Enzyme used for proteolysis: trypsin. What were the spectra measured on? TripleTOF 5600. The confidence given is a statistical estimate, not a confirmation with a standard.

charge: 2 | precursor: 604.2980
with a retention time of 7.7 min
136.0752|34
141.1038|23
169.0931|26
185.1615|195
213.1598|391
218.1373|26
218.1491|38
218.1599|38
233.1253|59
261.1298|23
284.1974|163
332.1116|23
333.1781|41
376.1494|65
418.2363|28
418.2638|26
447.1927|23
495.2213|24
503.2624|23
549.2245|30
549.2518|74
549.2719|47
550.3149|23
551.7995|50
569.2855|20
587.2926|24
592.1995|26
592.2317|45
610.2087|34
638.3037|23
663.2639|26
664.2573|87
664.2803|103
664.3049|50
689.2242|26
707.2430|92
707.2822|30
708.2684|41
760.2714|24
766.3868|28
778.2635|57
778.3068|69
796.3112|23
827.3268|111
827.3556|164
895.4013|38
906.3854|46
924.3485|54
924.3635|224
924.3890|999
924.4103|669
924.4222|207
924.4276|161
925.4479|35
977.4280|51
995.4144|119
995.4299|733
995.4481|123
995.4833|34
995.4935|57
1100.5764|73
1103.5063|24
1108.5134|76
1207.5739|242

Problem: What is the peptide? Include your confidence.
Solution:
#1 VLAPYDSEDAK (prob. 0.99)

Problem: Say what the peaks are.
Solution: 136.0752 = imm(Y), 185.1615 = a2, 213.1598 = b2, 218.1491 = y2, 284.1974 = b3, 332.1116 = internal-DSE, 333.1781 = y3, 376.1494 = internal-PYD, 549.2518 = y5, 664.2803 = y6, 906.3854 = y8-18, 924.3890 = y8, 977.4280 = y9-18, 995.4299 = y9, 1108.5134 = y10

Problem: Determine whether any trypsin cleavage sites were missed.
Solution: None present.

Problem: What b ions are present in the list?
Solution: b2 and b3.